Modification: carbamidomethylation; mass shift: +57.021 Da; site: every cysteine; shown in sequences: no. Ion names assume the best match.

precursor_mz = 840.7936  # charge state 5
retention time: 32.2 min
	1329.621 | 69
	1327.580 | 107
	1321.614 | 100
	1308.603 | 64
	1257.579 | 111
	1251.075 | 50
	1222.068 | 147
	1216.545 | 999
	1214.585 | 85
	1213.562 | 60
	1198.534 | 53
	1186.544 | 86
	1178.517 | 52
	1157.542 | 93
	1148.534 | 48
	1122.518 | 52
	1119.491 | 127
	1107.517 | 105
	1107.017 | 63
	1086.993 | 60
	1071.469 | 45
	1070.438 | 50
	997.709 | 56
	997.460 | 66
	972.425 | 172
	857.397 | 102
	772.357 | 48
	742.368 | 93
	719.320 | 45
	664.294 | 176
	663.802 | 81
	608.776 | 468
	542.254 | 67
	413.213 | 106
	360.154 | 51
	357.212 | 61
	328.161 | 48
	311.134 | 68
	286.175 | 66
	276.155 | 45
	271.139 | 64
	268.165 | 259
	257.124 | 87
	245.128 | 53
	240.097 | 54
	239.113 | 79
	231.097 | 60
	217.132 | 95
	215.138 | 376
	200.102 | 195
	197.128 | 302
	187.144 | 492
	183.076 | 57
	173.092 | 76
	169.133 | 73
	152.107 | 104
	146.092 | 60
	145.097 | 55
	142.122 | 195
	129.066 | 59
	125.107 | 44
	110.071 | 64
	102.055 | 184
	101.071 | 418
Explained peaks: 276.155 is y2+ | 413.213 is y3+ | 542.254 is y4+ | 742.368 is y6+ | 857.397 is y7+ | 972.425 is y8+ | 1119.491 is y9+ | 1216.545 is y10+ | 608.776 is y10++ | 772.357 is y13++ | 215.138 is b2+ | 286.175 is b3+ | 357.212 is b4+ | 1198.534 is y10-H2O+ | 1327.580 is y11-NH3+ | 663.802 is y11-H2O++ | 664.294 is y11-NH3++ | 197.128 is b2-H2O+ | 268.165 is b3-H2O+ | 187.144 is a2+ | 145.097 is internal TA-CO | 173.092 is internal TA | 200.102 is internal AQ | 217.132 is internal PF-CO | 231.097 is internal ET | 239.113 is internal TH | 245.128 is internal PF | 257.124 is internal QQ | 271.139 is internal AAQ | 328.161 is internal AQQ | 360.154 is internal PFD | 101.071 is Q immonium | 102.055 is E immonium | 110.071 is H immonium
Proposed peptide: LTAAQALTHPFFEPFRDPEEETEAQQPFDDSLEHEK
Match probability: 90%
Modified residues: none | Chemical formula: C187H271N47O64 | Calculated mass: 4198.9396 Da | Share of listed intensity explained: 72% | Bond coverage: 12 of 35 | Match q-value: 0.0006 | Source protein: Mitogen-activated protein kinase 13 (MAPK13, O15264) | Protein positions: 297-332 | Species: Homo sapiens | Observed mass: 4198.932 Da | Order taken from the database: L1-T2, Q5-E23, A24-Q26, S31-L32, E35-K36

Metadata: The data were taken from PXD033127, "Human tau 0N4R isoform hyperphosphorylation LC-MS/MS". The sample is from Homo sapiens. Digest: trypsin. Data were collected on Q Exactive.